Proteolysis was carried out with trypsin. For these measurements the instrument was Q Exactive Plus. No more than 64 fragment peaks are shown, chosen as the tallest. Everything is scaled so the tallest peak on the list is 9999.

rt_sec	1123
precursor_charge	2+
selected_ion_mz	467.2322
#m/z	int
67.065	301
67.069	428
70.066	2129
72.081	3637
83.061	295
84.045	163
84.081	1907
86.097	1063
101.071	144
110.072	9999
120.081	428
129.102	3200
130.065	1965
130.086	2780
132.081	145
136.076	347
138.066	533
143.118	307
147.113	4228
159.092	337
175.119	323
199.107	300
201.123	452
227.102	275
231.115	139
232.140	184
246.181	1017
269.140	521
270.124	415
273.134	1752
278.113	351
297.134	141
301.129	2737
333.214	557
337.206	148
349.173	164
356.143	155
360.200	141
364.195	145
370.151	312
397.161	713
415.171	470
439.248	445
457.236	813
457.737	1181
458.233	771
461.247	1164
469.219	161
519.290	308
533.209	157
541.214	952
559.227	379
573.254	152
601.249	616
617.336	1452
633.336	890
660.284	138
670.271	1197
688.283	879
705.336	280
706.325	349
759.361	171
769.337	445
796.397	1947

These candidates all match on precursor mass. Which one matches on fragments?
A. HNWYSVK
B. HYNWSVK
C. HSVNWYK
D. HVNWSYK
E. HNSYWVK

B; HYNWSVK. b and y ions matched to peaks: 7 for A, 10 for B, 2 for C, 3 for D and 4 for E.

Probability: 0.99
Peak assignments:
72.08 → imm. V
84.08 → imm. K-NH3
110.07 → imm. H
129.10 → y1-H2O
130.09 → y1-NH3
136.08 → imm. Y
147.11 → y1
159.09 → imm. W
246.18 → y2
273.13 → a2
278.11 → YN internal
301.13 → b2
333.21 → y3
397.16 → b3-H2O
415.17 → b3
458.23 → prec-H2O++
519.29 → y4
573.25 → a4
601.25 → b4
633.34 → y5
660.28 → a5
670.27 → b5-H2O
688.28 → b5
769.34 → b6-H2O
796.40 → y6